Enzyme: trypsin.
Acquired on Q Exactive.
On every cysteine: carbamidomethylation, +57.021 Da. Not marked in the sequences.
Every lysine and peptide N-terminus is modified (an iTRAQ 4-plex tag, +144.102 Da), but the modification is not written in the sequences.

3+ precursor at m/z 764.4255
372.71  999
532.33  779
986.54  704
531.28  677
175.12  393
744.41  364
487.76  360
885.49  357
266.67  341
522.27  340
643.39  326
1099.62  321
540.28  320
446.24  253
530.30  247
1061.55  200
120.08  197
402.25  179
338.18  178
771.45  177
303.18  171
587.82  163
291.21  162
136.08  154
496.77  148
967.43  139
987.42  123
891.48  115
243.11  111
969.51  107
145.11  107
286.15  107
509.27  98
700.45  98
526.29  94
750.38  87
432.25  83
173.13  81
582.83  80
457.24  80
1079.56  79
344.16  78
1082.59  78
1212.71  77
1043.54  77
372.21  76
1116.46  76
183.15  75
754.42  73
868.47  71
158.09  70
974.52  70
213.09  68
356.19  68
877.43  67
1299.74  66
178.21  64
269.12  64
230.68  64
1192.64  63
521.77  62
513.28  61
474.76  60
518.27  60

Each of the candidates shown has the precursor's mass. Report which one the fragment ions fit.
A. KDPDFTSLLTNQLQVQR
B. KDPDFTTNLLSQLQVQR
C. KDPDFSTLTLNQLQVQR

The answer is KDPDFTSLLTNQLQVQR, option A. Looking at matched b and y ions, we get 21 for A, 14 for B and 18 for C.

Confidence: 99%
Identified fragments:
120.08: imm F
145.11: cleaved tag
158.09: y1-NH3
175.12: y1
213.09: DP internal
243.11: NQ internal
266.67: b2^2
286.15: y2-NH3
303.18: y2
344.16: TNQ internal
356.19: NQL internal
372.71: b4^2
402.25: y3
446.24: b5^2
457.24: LTNQ internal
487.76: b6-H2O^2
496.77: b6^2
513.28: y4-NH3
530.30: y4
531.28: b7-H2O^2
532.33: b2
540.28: b7^2
587.82: b8-H2O^2
643.39: y5
744.41: b4
754.42: y6-NH3
771.45: y6
868.47: y7-NH3
885.49: y7
891.48: b5
969.51: y8-NH3
974.52: b6-H2O
986.54: y8
1061.55: b7-H2O
1079.56: b7
1082.59: y9-NH3
1099.62: y9
1192.64: b8
1212.71: y10
1299.74: y11